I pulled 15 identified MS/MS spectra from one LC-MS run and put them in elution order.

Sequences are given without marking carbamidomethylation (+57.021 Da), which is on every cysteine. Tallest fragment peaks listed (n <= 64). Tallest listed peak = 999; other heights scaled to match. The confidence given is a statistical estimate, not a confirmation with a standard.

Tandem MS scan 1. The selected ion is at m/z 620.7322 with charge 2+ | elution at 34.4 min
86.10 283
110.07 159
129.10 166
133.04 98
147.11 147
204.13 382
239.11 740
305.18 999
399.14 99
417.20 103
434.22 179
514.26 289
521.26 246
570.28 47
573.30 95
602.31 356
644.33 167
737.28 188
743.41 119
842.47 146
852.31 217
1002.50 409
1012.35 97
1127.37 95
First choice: LDCDCDDATR
Confidence: high
Monoisotopic mass: 1239.4496 Da | Mass error: +0.2 ppm | Explained intensity: 17% | Bond coverage: 4 of 9 | Observed mass: 1239.450 Da
Identified fragments: y6 = 737.28 | y7 = 852.31 | y8 = 1012.35 | y9 = 1127.37 | immonium L/I = 86.10 | immonium C(cam) = 133.04
Probable second peptide in the scan: THCVVAGPGAGSK (2+, m/z 620.81): y1 = 147.11 | b2 = 239.11 | b3 = 399.14 | y7 = 573.30 | y8 = 644.33 | y9 = 743.41 | y11 = 1002.50

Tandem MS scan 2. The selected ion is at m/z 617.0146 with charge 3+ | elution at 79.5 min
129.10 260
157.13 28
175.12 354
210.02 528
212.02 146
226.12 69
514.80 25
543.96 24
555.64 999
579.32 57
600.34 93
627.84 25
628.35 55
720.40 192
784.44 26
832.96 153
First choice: LAPQGKPETRGDLPTLR
Confidence: high
Monoisotopic mass: 1848.0217 Da | Mass error: +0.1 ppm | Explained intensity: 61% | Bond coverage: 7 of 16 | Observed mass: 1848.022 Da
Identified fragments: y1 = 175.12 | y9^2 = 514.80 | y10^2 = 579.32 | y11^2 = 627.84 | y13^2 = 720.40 | y14^2 = 784.44 | y15^2 = 832.96 | y15^3 = 555.64 | a2 = 157.13

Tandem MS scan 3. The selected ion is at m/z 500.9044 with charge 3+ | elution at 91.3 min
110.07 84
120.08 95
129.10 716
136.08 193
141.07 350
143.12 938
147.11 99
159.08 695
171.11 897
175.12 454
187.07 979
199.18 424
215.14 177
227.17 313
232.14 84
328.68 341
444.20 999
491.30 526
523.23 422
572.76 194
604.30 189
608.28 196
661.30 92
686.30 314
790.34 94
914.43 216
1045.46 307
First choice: GEVAVMDIHDETGK
Confidence: very high
Monoisotopic mass: 1499.6926 Da | Mass error: -0.8 ppm | Explained intensity: 41% | Bond coverage: 7 of 13 | Observed mass: 1499.691 Da
Identified fragments: y1 = 147.11 | y6 = 686.30 | y8 = 914.43 | y9 = 1045.46 | y9^2 = 523.23 | y10^2 = 572.76 | y11^2 = 608.28 | b2 = 187.07 | y1-H2O = 129.10 | a2 = 159.08 | immonium H = 110.07

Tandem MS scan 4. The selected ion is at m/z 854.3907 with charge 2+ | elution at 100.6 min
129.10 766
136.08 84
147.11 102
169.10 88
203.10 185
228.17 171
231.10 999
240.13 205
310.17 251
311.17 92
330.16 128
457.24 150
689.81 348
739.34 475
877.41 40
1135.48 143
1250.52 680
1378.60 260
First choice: TEVKDEEYQEFYK
Confidence: very high
Monoisotopic mass: 1706.7675 Da | Mass error: -0.4 ppm | Explained intensity: 92% | Bond coverage: 7 of 12 | Observed mass: 1706.767 Da
Identified fragments: y1 = 147.11 | y2 = 310.17 | y3 = 457.24 | y8 = 1135.48 | y9 = 1250.52 | y10 = 1378.60 | y10^2 = 689.81 | y11^2 = 739.34 | b2 = 231.10 | b3 = 330.16 | y1-H2O = 129.10 | a2 = 203.10 | internal VK = 228.17 | immonium Y = 136.08

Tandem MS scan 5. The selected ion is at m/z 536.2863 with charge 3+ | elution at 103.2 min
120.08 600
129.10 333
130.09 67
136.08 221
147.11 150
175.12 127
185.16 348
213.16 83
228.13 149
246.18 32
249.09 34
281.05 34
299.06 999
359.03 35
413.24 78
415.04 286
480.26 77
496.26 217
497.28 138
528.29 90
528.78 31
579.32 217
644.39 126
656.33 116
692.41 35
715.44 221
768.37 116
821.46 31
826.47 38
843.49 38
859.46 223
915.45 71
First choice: HTAGLVLFSANPHSR
Confidence: high
Monoisotopic mass: 1605.8376 Da | Mass error: -0.3 ppm | Explained intensity: 28% | Bond coverage: 6 of 14 | Observed mass: 1605.837 Da
Identified fragments: y1 = 175.12 | y4 = 496.26 | y7 = 768.37 | y8 = 915.45 | b5 = 480.26 | b6 = 579.32 | b7 = 692.41 | b8-H2O = 821.46 | immonium F = 120.08

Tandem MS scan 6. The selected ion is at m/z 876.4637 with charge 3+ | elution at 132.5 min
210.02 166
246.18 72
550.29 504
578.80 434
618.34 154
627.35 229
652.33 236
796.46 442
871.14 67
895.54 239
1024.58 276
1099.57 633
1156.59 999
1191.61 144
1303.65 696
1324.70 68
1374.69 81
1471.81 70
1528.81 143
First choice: LREVVAQVEQTAFGPAQNEKGEVK
Confidence: high
Monoisotopic mass: 2626.3715 Da | Mass error: -0.8 ppm | Explained intensity: 96% | Bond coverage: 8 of 23 | Observed mass: 2626.369 Da
Identified fragments: y2 = 246.18 | y10 = 1099.57 | y10^2 = 550.29 | y11 = 1156.59 | y11^2 = 578.80 | y12 = 1303.65 | y12^2 = 652.33 | y13 = 1374.69 | b7 = 796.46 | b8 = 895.54 | b9 = 1024.58 | b11^2 = 627.35 | b12 = 1324.70 | b13 = 1471.81 | b14 = 1528.81 | b22^2 = 1191.61 | b11-H2O^2 = 618.34

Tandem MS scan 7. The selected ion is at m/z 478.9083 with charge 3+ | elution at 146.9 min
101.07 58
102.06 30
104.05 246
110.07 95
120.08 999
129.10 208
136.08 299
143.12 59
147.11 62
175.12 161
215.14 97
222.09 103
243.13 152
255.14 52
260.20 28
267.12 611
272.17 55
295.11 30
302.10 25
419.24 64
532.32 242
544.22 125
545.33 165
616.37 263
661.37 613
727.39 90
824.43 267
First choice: LEEGDFQAGDLIK
Confidence: very high
Monoisotopic mass: 1433.7038 Da | Mass error: -0.5 ppm | Explained intensity: 44% | Bond coverage: 6 of 12 | Observed mass: 1433.703 Da
Identified fragments: y1 = 147.11 | y2 = 260.20 | y5 = 545.33 | y6 = 616.37 | b2 = 243.13 | b5 = 544.22 | y1-H2O = 129.10 | y7-NH3 = 727.39 | a2 = 215.14 | internal EGD = 302.10 | immonium Q = 101.07 | immonium E = 102.06 | immonium F = 120.08

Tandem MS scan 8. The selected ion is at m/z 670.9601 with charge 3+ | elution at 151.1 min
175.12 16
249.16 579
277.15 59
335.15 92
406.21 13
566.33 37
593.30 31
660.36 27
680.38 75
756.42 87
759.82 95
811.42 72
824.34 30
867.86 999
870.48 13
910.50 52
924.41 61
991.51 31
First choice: YISESFRDCFELECR
Confidence: high
Monoisotopic mass: 2009.8611 Da | Mass error: -1.3 ppm | Explained intensity: 80% | Bond coverage: 5 of 14 | Observed mass: 2009.858 Da
Identified fragments: y1 = 175.12 | y2 = 335.15 | y11^2 = 759.82 | y13^2 = 867.86 | y14^2 = 924.41 | b2 = 277.15 | a2 = 249.16

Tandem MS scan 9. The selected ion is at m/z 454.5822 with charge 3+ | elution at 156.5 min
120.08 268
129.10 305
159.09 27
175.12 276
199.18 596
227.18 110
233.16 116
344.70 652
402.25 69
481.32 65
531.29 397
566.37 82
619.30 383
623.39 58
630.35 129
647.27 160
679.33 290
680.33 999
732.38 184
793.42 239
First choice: RFWELVEQVR
Confidence: very high
Monoisotopic mass: 1360.7252 Da | Mass error: -0.3 ppm | Explained intensity: 32% | Bond coverage: 5 of 9 | Observed mass: 1360.725 Da
Identified fragments: y1 = 175.12 | y3 = 402.25 | y4 = 531.29 | y5 = 630.35 | b4 = 619.30 | b5 = 732.38 | immonium F = 120.08 | immonium W = 159.09

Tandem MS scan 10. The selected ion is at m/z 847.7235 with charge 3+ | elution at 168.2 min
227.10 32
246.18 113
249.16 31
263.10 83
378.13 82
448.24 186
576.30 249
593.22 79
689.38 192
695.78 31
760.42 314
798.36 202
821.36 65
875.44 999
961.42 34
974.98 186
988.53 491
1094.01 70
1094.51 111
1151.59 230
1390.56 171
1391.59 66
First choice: FDDTNPAKEDQEYIDAIQSDVK
Confidence: very high
Monoisotopic mass: 2540.1555 Da | Mass error: -2.7 ppm | Explained intensity: 85% | Bond coverage: 11 of 21 | Observed mass: 2540.149 Da
Identified fragments: y2 = 246.18 | y4 = 448.24 | y5 = 576.30 | y6 = 689.38 | y7 = 760.42 | y8 = 875.44 | y9 = 988.53 | y10 = 1151.59 | y17^2 = 974.98 | b2 = 263.10 | b3 = 378.13 | b5 = 593.22 | b12 = 1390.56 | b12^2 = 695.78

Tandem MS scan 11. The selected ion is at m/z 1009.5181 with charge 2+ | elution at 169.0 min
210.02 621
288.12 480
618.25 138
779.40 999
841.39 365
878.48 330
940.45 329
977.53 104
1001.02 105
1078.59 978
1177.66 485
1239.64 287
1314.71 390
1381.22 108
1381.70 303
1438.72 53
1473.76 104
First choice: DLFEAQHVTVVPGSYLSR
Confidence: high
Monoisotopic mass: 2017.0269 Da | Mass error: -2.6 ppm | Explained intensity: 69% | Bond coverage: 6 of 17 | Observed mass: 2017.022 Da
Identified fragments: y7 = 779.40 | y8 = 878.48 | y9 = 977.53 | y10 = 1078.59 | y11 = 1177.66 | y12 = 1314.71 | b7 = 841.39 | b8 = 940.45 | b11 = 1239.64

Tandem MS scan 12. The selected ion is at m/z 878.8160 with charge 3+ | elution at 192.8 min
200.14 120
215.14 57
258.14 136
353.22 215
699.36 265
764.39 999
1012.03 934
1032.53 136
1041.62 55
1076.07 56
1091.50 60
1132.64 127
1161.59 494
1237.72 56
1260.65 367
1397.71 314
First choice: VASILKPFANPVHVEGFTDNLPIR
Confidence: high
Monoisotopic mass: 2633.4330 Da | Mass error: -2.6 ppm | Explained intensity: 68% | Bond coverage: 7 of 23 | Observed mass: 2633.426 Da
Identified fragments: y9 = 1032.53 | y10 = 1161.59 | y11 = 1260.65 | y12 = 1397.71 | y12^2 = 699.36 | y19^2 = 1076.07 | b3 = 258.14 | b12 = 1237.72 | b19^2 = 1012.03 | b4-H2O = 353.22

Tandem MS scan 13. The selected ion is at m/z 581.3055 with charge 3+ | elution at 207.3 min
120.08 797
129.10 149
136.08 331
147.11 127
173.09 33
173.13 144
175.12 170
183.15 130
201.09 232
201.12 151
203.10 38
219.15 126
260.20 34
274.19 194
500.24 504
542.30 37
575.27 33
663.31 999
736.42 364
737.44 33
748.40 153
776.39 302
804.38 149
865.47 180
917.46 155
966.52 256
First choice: IRDDYITEFDTLLK
Confidence: very high
Monoisotopic mass: 1740.8934 Da | Mass error: +0.7 ppm | Explained intensity: 72% | Bond coverage: 7 of 13 | Observed mass: 1740.895 Da
Identified fragments: y1 = 147.11 | y2 = 260.20 | y6 = 736.42 | y7 = 865.47 | y8 = 966.52 | b4 = 500.24 | b5 = 663.31 | b6 = 776.39 | y1-H2O = 129.10 | a6 = 748.40 | immonium F = 120.08 | immonium Y = 136.08

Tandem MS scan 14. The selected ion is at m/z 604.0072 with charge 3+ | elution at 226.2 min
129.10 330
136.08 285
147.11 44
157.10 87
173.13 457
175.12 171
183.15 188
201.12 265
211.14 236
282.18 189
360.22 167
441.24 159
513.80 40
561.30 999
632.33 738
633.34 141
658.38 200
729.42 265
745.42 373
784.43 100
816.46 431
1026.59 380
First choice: TVADNVALPLALAGELSR
Confidence: high
Monoisotopic mass: 1808.9996 Da | Mass error: +0.1 ppm | Explained intensity: 73% | Bond coverage: 7 of 17 | Observed mass: 1809.000 Da
Identified fragments: y1 = 175.12 | y5 = 561.30 | y6 = 632.33 | y7 = 745.42 | y8 = 816.46 | y10 = 1026.59 | y10^2 = 513.80 | b2 = 201.12 | b8 = 784.43 | a2 = 173.13 | internal LP-CO = 183.15 | internal LP = 211.14 | internal ALP = 282.18

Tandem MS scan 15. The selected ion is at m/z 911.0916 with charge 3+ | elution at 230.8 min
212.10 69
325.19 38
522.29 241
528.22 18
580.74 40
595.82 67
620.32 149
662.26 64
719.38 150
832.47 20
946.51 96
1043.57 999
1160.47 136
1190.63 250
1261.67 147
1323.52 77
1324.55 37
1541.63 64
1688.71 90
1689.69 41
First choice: FQHDPAYDGEYFAFPNLVCLATR
Confidence: high
Monoisotopic mass: 2730.2537 Da | Mass error: -0.3 ppm | Explained intensity: 97% | Bond coverage: 10 of 22 | Observed mass: 2730.253 Da
Identified fragments: y5 = 620.32 | y6 = 719.38 | y7 = 832.47 | y8 = 946.51 | y9 = 1043.57 | y9^2 = 522.29 | y10 = 1190.63 | y10^2 = 595.82 | y11 = 1261.67 | b4 = 528.22 | b10 = 1160.47 | b10^2 = 580.74 | b11 = 1323.52 | b11^2 = 662.26 | b13 = 1541.63 | b14 = 1688.71 | internal PN = 212.10 | internal PNL = 325.19

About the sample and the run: The origin of the sample is Pseudomonas putida KT2440. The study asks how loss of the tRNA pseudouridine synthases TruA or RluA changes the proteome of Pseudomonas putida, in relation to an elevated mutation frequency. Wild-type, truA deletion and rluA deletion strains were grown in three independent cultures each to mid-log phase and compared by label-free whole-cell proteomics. Recorded for this sample: strain: PaW85 (KT2440 isogenic); material: whole cells; genotype: rluA deletion; medium: M9 glucose + casamino acids; time: mid-log phase. Digestion protease: trypsin. Instrument = LTQ Orbitrap XL.